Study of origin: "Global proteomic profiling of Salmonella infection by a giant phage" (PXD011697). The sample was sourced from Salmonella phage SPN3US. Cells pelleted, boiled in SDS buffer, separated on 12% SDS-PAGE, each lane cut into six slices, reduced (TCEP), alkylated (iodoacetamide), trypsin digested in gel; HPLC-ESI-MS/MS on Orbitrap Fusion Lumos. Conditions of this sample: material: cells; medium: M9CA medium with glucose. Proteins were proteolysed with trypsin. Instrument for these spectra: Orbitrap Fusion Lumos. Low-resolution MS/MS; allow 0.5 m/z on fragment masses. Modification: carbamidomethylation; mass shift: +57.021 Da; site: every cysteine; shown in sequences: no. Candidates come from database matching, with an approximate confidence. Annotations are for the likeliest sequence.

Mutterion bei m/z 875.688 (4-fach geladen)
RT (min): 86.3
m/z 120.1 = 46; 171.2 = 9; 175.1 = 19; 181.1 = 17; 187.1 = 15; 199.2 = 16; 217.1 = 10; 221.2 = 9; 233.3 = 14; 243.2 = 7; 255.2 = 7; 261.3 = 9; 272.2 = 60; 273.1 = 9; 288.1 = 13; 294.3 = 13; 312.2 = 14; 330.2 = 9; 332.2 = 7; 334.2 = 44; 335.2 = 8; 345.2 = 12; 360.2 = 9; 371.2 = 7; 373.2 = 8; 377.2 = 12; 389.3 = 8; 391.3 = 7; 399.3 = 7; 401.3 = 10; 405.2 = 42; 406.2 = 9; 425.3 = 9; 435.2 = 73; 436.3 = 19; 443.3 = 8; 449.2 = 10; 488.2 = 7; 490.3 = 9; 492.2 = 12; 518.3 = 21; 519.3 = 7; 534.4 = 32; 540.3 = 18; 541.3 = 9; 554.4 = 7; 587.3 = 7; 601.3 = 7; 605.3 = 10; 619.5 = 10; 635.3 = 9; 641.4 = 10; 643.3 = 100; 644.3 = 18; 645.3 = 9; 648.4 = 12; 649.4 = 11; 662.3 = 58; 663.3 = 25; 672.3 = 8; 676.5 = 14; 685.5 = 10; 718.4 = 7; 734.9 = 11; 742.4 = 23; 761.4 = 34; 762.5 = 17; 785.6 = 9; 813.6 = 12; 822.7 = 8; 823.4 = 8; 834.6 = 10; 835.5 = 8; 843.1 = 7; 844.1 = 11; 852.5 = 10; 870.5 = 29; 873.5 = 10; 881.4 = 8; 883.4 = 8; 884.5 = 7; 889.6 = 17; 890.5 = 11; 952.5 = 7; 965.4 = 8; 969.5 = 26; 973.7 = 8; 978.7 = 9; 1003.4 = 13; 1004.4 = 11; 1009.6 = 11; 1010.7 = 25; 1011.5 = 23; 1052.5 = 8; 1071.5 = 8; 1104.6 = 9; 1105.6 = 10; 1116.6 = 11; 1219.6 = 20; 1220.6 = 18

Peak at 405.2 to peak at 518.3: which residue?
The residue matching the gap of 113.1 is leucine or isoleucine (L/I), residue mass 113.1.

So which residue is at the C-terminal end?
It is arginine (R).

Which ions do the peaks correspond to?
175.1: y1
272.2: y2
435.2: y3
534.4: y4
662.3: y5
761.4: y6
889.6: y7
1003.4: y8
1104.6: y9
1219.6: y10
187.1: b2
334.2: b3
405.2: b4
518.3: b5
718.4: b7
1071.5: b10
685.5: b13²⁺
734.9: b14²⁺
785.6: b15²⁺
843.1: b16²⁺
255.2: y2-NH3
601.3: b6-H2O
377.2: a4
490.3: a5
619.5: b6 or b12-H2O²⁺
120.1: immonium F
406.2: b4 13C
436.3: y3 13C
519.3: b5 13C
663.3: y5 13C
762.5: y6 13C
890.5: y7 13C
1220.6: y10 13C

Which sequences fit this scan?
1. ADFAITVEHSPSNVTDATPTLLDTNQVQVYPR | 99%

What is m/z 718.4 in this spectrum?
The ion b7 accounts for m/z 718.4: the first 7 residues (ADFAITV), charge 1+.

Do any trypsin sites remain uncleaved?
No.

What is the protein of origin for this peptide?
Uncharacterized protein (SPN3US_0022, G5DEB5), residues 232 to 263.